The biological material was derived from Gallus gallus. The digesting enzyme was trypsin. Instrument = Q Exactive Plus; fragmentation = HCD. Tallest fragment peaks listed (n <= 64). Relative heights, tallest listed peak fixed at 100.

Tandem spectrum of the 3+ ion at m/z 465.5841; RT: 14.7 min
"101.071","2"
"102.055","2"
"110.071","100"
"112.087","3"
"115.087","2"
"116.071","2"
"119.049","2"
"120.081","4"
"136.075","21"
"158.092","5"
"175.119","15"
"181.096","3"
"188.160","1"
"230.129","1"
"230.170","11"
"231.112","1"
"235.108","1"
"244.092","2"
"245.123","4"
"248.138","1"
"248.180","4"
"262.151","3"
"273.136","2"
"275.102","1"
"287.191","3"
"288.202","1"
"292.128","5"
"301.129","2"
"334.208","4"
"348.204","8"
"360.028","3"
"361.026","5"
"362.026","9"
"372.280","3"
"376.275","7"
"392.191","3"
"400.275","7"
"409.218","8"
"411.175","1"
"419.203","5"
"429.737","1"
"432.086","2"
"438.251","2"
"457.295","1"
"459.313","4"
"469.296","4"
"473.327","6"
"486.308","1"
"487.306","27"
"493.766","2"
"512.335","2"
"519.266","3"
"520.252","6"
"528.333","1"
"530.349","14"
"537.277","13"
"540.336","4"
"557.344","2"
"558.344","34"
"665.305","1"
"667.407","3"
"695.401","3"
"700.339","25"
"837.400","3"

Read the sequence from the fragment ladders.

The precursor at m/z 465.5841, charge 3+, has a neutral mass of 1393.730 Da.

y series (read from the C-terminus; start 19.018, water plus a proton):
y1 175.119: +156.101 = R
y2 262.151: +87.032 = S
y3 409.218: +147.067 = F
y4 537.277: +128.059 = Q
y5 700.339: +163.062 = Y
y6 837.400: +137.061 = H
From the end of the y ladder to the whole peptide (MH+): 557.34 = a stretch of undetermined residues

b ladder from the N-terminus, baseline proton = 1.007:
b1 287.191: +286.184 = G with the terminal +229.16
b2 400.275: +113.084 = L/I
b3 487.306: +87.031 = S
b4 558.344: +71.038 = A
b5 695.401: +137.057 = H

The spectrum matches [TMT6plex]-GLSAHYQFSR, whose calculated mass is 1393.731 Da. The steps do not tell L from I, so the letters chosen there are not shown by the ladders.

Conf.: 99%
Marked peaks: 101.071: immonium Q, 110.071: immonium H, 112.087: immonium R-NH3, 120.081: immonium F, 136.075: immonium Y, 158.092: y1-NH3+, 175.119: y1+, 230.170: tag ion, 235.108: internal FS, 245.123: y2-NH3+, 262.151: y2+, 273.136: internal HY-CO, 287.191: b1+, 292.128: internal YQ, 301.129: internal HY, 348.204: b5++, 372.280: a2+, 392.191: y3-NH3+, 400.275: b2+, 409.218: y3+, 419.203: y6++, 429.737: b6++, 459.313: a3+, 469.296: b3-H2O+, 487.306: b3+, 493.766: b7++, 519.266: y4-H2O+, 520.252: y4-NH3+, 530.349: a4+, 537.277: y4+, 540.336: b4-H2O+, 558.344: b4+, 667.407: a5+, 695.401: b5+, 700.339: y5+, 837.400: y6+